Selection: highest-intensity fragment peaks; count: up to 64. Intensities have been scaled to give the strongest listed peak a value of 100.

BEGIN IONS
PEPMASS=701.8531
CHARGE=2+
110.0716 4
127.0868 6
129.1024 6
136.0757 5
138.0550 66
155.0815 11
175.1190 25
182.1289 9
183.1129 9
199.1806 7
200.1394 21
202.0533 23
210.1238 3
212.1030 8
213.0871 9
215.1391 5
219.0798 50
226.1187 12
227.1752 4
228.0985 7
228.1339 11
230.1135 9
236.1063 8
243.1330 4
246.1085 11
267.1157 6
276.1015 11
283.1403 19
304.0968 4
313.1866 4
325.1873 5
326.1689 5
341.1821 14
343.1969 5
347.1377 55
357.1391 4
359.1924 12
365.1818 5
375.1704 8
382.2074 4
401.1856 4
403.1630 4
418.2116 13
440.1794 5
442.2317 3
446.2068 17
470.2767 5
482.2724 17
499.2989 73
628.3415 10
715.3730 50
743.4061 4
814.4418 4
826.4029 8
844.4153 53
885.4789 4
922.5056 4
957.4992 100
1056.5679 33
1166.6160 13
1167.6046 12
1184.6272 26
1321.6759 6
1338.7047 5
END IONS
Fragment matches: y(8) (957.4992); y(4) (499.2989); b(3) (347.1377); y(7) (844.4153); y(6) (715.3730); b(2) (219.0798); y(9) (1056.5679); y(10) (1184.6272); y(1) (175.1190); internal-QV-CO (200.1394); b(3)-CH4SO (283.1403); y(4)-NH3 (482.2724); b(4) (446.2068); a(4) (418.2116); y(10)-H2O (1166.6160); internal-PQ (226.1187); y(10)-NH3 (1167.6046); internal-M(ox)Q (276.1015); internal-QV (228.1339); b(2)-CH4SO (155.0815); y(5) (628.3415); y(7)-H2O (826.4029); internal-M(ox)QV (375.1704); internal-PQV (325.1873); internal-LE-CO (215.1391); internal-LE (243.1330); b(4)-CH4SO (382.2074)
Best candidate: AM(ox)QVLESEPQVR
Confidence: near certain, 99%
PTMs: oxidation on M2
Formula: C58H99N17O21S
Precursor error: -0.4 ppm
Explained intensity: 69%
Cleavage: one end was not made by the enzyme

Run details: Species listed for the study: Spodoptera frugiperda and Trichoplusia ni. Recorded for this sample: strain: Sf21; material: cells; extract: tryptic peptides, high pH reversed-phase prefractionated; method: MaxQuant Andromeda peak list, HCD FTMS. Proteolysis was carried out with trypsin. These are deconvoluted peaks, so an ion of higher charge, the precursor included, can appear at its 1+ m/z.